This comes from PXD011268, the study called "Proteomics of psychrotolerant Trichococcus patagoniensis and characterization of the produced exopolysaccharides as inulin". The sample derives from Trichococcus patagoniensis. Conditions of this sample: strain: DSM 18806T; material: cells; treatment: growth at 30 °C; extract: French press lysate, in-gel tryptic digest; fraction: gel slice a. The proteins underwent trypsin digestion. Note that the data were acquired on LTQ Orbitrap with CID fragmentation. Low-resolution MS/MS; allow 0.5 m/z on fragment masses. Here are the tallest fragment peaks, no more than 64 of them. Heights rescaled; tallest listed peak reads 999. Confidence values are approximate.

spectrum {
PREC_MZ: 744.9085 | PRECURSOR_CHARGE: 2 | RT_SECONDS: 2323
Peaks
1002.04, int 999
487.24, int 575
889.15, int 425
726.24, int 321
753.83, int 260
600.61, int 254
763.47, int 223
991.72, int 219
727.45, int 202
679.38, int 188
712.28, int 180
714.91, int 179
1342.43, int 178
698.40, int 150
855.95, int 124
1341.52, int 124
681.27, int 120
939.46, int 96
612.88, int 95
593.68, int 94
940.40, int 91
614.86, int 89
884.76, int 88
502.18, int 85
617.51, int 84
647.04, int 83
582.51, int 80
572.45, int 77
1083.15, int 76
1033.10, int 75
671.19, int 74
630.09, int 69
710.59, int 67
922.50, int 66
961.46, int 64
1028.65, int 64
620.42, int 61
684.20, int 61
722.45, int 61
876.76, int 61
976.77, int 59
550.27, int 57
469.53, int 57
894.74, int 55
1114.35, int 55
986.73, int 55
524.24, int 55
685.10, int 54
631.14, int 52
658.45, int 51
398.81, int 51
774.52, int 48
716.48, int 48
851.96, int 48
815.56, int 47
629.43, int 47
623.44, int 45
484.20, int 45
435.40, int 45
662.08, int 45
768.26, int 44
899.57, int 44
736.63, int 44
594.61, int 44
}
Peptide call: IAELADIYLPNTR
Confidence: 0.90
Close rivals: nothing close
Modifications: none
Explained intensity: 31%
Cleavages seen: 4 of 12
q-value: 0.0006
From protein: Glutamine--fructose-6-phosphate aminotransferase [isomerizing] (glmS, A0A2T5INW7)
Location: 451-463
Neutral mass: 1487.802 Da
Residues whose order the peaks leave open: I1-A5, D6-I7, P10-R13
Fragment annotation:
487.24: y_4
600.61: y_5
679.38: y_12-H2O^2
698.40: a_7
726.24: b_7
763.47: y_6
889.15: b_8
991.72: y_8